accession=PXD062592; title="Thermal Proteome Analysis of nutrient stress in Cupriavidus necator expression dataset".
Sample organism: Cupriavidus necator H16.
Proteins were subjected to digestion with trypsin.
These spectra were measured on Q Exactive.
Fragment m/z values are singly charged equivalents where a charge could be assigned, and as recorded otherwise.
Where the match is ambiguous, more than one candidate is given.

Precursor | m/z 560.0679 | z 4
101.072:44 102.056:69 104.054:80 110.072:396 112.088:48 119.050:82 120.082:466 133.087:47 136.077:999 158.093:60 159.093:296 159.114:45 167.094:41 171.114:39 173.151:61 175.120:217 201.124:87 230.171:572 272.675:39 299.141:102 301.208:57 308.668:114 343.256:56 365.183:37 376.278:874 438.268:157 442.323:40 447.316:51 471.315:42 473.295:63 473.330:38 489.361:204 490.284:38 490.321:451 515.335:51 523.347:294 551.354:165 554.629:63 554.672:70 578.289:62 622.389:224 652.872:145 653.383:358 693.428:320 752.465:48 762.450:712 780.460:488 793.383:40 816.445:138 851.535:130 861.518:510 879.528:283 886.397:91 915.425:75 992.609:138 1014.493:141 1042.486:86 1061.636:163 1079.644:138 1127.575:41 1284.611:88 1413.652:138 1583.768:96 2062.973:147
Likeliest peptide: (+229.16)-AHLAASVISWGVYYNK(+229.16) (almost certain, 99%)
Formula: C100[13C]8H163N23[15N]2O26; Calculated mass: 2236.2410 Da; Precursor error: +0.7 ppm; Matched intensity: 69%; Bonds covered: 13 of 15; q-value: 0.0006; Source protein: ABC-type transporter, periplasmic component (H16_A0935, Q0KD40); Residues: 270-285
Assignments: H immonium = 110.072, Y immonium = 136.077, W immonium = 159.093, int IS = 201.124, intact tag = 230.171, b_1 = 301.208, y_1 = 376.278, b_2 = 438.268, y_2-17 = 473.295, y_2 = 490.321, b_3 = 551.354, b_4 = 622.389, b_11-18^2 = 652.872, y_3 = 653.383, b_5 = 693.428, a_6 = 752.465, b_6-18 = 762.450, b_6 = 780.460, y_4 = 816.445, a_7 = 851.535, b_7-18 = 861.518, b_7 = 879.528, b_8 = 992.609, b_9-18 = 1061.636, b_9 = 1079.644